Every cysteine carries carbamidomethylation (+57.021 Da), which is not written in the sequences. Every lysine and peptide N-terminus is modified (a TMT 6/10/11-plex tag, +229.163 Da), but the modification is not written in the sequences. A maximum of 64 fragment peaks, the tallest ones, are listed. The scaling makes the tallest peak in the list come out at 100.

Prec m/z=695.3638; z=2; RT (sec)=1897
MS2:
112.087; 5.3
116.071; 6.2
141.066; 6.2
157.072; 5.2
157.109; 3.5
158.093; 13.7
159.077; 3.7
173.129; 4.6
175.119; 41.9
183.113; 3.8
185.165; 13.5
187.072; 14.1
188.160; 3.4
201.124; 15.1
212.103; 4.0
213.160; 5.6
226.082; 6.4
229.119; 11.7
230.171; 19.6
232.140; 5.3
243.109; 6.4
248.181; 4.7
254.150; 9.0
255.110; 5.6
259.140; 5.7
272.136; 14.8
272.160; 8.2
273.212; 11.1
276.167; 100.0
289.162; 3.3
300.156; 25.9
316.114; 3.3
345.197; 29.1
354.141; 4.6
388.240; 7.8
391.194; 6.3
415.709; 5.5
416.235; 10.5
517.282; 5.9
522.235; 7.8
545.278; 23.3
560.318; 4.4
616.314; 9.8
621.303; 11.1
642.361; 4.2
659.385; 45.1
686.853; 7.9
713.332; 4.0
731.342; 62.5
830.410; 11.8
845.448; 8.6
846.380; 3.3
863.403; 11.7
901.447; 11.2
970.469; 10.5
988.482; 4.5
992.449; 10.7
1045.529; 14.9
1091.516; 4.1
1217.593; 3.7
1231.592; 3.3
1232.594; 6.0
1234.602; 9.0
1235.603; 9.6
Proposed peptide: DAEADVASLNR
ID confidence: 0.99
Could also be: none close
Modified residues: only the fixed ones | Formula: C54[13C]4H97N16[15N]O22 | Bonds covered: 10 of 10 | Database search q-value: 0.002 | Observed mass: 1388.713 Da | Order taken from the database: none
Peak annotations: [(112.087, "immonium R-NH3"), (141.066, "int. AS-H2O"), (157.109, "y1-H2O+"), (158.093, "y1-NH3+"), (159.077, "int. AS"), (173.129, "int. SL-CO"), (175.119, "y1+"), (183.113, "int. SL-H2O"), (187.072, "int. AD"), (201.124, "int. SL"), (230.171, "tag ion"), (254.150, "int. ASL-H2O"), (272.136, "y2-NH3+"), (272.160, "int. ASL"), (289.162, "y2+"), (316.114, "int. EAD"), (345.197, "b1+"), (388.240, "a2+"), (416.235, "b2+"), (517.282, "a3+"), (545.278, "b3+"), (560.318, "y5+"), (616.314, "b4+"), (642.361, "y6-NH3+"), (659.385, "y6+"), (686.853, "prec-NH3++"), (713.332, "b5-H2O+"), (731.342, "b5+"), (830.410, "b6+"), (845.448, "y8+"), (901.447, "b7+"), (970.469, "b8-H2O+"), (988.482, "b8+"), (1045.529, "y10+")]

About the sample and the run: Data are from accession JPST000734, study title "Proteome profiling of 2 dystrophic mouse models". Derived from Mus musculus. Conditions of this sample: strain: C57BL/6 background; material: tibialis anterior muscle; health: mixed: healthy and Duchenne muscular dystrophy models; time: 80 weeks of age; multiplexed genotypes: wild type, mdx, mdx52 (3 mice each); fraction: IEF fraction 09. Enzyme: trypsin. Peptides were fragmented with HCD and the spectra were recorded on Q Exactive.